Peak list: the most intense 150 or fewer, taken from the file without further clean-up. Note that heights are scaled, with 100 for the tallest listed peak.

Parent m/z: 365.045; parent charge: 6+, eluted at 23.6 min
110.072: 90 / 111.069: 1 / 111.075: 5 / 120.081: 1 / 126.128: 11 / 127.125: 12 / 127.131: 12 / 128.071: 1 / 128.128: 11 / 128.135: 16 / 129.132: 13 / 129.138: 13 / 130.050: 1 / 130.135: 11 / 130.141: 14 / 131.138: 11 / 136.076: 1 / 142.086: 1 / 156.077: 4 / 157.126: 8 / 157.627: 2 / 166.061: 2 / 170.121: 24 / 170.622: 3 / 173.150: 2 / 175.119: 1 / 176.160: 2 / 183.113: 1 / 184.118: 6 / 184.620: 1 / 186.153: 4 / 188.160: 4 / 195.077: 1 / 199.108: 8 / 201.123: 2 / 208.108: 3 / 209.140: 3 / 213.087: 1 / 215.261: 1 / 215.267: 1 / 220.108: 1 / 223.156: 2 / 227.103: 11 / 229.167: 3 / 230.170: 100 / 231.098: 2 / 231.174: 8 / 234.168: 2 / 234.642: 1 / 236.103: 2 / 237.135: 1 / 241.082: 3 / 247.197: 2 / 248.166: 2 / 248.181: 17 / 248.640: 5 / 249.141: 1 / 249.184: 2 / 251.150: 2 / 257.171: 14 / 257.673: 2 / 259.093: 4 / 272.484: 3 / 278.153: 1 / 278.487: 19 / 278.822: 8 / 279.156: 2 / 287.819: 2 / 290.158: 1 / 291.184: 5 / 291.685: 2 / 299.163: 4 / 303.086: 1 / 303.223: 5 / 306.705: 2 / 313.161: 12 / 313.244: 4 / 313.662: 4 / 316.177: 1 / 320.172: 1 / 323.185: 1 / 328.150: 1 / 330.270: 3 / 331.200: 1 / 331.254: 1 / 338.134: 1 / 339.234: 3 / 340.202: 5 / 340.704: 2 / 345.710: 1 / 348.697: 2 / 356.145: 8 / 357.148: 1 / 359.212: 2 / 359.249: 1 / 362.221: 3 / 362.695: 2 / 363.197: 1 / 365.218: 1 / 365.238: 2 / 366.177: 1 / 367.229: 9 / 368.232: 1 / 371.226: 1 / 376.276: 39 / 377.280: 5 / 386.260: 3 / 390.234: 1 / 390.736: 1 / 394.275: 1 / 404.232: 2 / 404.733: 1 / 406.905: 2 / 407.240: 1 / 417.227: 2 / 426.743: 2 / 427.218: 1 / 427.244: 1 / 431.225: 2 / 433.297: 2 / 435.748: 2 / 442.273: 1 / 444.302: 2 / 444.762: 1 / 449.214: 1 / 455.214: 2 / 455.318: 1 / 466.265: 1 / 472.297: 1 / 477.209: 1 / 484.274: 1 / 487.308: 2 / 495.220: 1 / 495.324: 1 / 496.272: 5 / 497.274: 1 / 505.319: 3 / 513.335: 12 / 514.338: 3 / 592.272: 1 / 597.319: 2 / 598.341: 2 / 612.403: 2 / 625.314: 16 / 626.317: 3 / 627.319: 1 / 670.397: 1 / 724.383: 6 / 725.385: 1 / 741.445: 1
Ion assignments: y1+ at 376.276; y2+ at 513.335; y2++ at 257.171; y3+ at 612.403; y3++ at 306.705; y4+ at 741.445; y4++ at 371.226; y5++ at 435.748; y6++ at 484.274; y6+++ at 323.185; y7+++ at 442.273; b1+ at 367.229; b1++ at 184.118; b2+ at 496.272; b2++ at 248.640; b3+ at 625.314; b3++ at 313.161; b4+ at 724.383; b4++ at 362.695; b5++ at 431.225; b5+++ at 287.819; b6+++ at 406.905; y1-NH3+ at 359.249; y2-H2O+ at 495.324; y4-H2O++ at 362.221; y5-H2O++ at 426.743; a1+ at 339.234; a3+ at 597.319; PE-CO internal at 199.108; VH-CO internal at 209.140; PE internal at 227.103; EE-CO internal at 231.098; VH internal at 237.135; EE-H2O internal at 241.082; EE internal at 259.093; PEE-H2O internal at 338.134; PEE internal at 356.145; EVH internal at 366.177; PEEV internal at 455.214; K(+229.16)P internal at 455.318; EEVH internal at 495.220; PEEVH internal at 592.272; imm. H at 110.072; whole tag at 230.170; tag reporter at 126.128; tag reporter at 127.125; tag reporter at 127.131; tag reporter at 128.128; tag reporter at 128.135; tag reporter at 129.132; tag reporter at 129.138; tag reporter at 130.135; tag reporter at 130.141; tag reporter at 131.138; imm. H iso1 at 111.075; b1++ iso1 at 184.620; whole tag iso1 at 231.174; b2++ iso1 at 249.141; y2++ iso1 at 257.673; b3++ iso1 at 313.662; PEE internal iso1 at 357.148; b4++ iso1 at 363.197; b1+ iso1 at 368.232; y1+ iso1 at 377.280; b6+++ iso1 at 407.240; y5-H2O++ iso1 at 427.244; b2+ iso1 at 497.274; y2+ iso1 at 514.338; b3+ iso1 at 626.317; b3+ iso2 at 627.319; b4+ iso1 at 725.385
Candidates, best first:
1) (+229.16)-HEEVHK(+229.16)PEEVHK(+229.16): 0.99
Matched intensity: 72% | Backbone bonds with an ion: 11 of 11 | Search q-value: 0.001 | Organism: Plasmodium falciparum | Observed mass: 2184.226 Da

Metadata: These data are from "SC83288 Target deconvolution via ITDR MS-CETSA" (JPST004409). Sample organism: Plasmodium falciparum. Conditions of this sample: run type: fraction series; material: live cells; treatment: SC83288 dose series and vehicle (DMSO); thermal challenge temperature: 37 °C; TMT channels: 10-point SC83288 concentration range and DMSO; fraction: 8. The enzyme used for digestion was trypsin. For these measurements the instrument was Q Exactive and fragmentation was done by HCD.